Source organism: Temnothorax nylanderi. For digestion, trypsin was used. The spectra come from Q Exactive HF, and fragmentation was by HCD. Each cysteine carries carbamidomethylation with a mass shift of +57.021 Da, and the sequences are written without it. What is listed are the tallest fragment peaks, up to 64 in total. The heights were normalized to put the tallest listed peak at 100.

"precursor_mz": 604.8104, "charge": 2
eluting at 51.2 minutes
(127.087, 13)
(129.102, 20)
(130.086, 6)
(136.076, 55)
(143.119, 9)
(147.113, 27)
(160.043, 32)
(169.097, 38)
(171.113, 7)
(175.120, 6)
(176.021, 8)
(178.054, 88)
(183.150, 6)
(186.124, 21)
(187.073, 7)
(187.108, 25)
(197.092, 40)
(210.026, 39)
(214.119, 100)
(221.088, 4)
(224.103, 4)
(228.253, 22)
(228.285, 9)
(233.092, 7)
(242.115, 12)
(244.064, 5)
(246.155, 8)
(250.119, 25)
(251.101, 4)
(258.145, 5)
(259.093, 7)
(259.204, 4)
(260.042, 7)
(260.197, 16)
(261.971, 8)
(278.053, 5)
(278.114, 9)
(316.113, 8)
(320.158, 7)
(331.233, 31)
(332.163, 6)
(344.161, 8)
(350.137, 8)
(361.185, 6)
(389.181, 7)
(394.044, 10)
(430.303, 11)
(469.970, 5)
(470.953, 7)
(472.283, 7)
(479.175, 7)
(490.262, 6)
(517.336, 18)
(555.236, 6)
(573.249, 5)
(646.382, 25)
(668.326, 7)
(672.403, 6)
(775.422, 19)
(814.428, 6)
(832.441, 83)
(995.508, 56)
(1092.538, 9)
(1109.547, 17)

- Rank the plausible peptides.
  VNYGEESVALK
Posterior probability: 99%

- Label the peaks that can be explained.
  129.102: y(1)-H2O
130.086: y(1)-NH3
136.076: imm(Y)
143.119: int(VA-CO)
147.113: y(1)
169.097: int(SV-H2O)
171.113: int(VA)
186.124: a(2)
187.073: int(GE)
187.108: int(SV)
197.092: b(2)-NH3
214.119: b(2)
250.119: int(NY-CO)
258.145: int(SVA)
259.093: int(EE)
260.197: y(2)
278.114: int(NY)
316.113: int(GEE)
331.233: y(3)
350.137: int(YGE)
430.303: y(4)
479.175: int(YGEE)
517.336: y(5)
646.382: y(6)
775.422: y(7)
814.428: y(8)-H2O
832.441: y(8)
995.508: y(9)
1109.547: y(10)